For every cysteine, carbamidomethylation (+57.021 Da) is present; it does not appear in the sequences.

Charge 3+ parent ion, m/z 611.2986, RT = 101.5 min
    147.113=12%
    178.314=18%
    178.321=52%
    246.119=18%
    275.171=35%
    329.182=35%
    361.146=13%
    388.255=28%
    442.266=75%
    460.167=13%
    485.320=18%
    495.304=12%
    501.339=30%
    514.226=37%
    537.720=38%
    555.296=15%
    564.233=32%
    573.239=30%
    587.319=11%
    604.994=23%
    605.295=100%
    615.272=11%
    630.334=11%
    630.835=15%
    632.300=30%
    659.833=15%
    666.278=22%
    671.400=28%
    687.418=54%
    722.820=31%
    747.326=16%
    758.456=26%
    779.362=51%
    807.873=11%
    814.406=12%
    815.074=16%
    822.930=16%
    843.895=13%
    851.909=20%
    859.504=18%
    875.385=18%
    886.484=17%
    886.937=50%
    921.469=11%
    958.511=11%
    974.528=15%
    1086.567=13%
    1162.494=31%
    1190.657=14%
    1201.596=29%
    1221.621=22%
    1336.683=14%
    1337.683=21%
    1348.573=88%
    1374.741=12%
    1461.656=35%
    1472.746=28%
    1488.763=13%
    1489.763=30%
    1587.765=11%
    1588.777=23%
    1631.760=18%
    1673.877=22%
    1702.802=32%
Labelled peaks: 147.113 [y(1)] | 275.171 [y(3)] | 388.255 [y(4)] | 501.339 [y(5)] | 687.418 [y(6)] | 758.456 [y(7)] | 859.504 [y(8)] | 974.528 [y(9)] | 659.833 [y(12)++] | 1488.763 [y(14)] | 485.320 [z(5)] | 671.400 [z(6)] | 958.511 [z(9)] | 1086.567 [z(10)] | 1201.596 [z(11)] | 1472.746 [z(14)] | 1587.765 [z(15)] | 514.226 [b(5)] | 615.272 [b(6)] | 246.119 [c(2)] | 361.146 [c(3)] | 632.300 [c(6)] | 747.326 [c(7)] | 875.385 [c(8)] | 1162.494 [c(11)] | 1348.573 [c(12)] | 1461.656 [c(13)] | 1631.760 [c(15)] | 1702.802 [c(16)] | 1588.777 [z(15)+H] | 605.295 [precursor-H2O+++] | 460.167 [int(TDQD)]
Sequence: NNDAVTDQDTAWLLGAK - 0.50 / NNDAVTDQDTAWLIGAK - 0.50
Measured neutral mass: 1830.874 Da

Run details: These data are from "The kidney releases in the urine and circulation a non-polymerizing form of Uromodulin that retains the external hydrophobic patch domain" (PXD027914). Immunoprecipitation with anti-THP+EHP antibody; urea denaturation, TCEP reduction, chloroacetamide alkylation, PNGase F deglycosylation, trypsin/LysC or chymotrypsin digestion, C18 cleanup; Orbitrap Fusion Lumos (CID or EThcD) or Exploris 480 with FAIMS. Recorded for this sample: organism: Homo sapiens; method: Orbitrap Fusion Lumos, trypsin digest, EThcD. Cleavage enzyme: trypsin. Dissociation method: EThcD.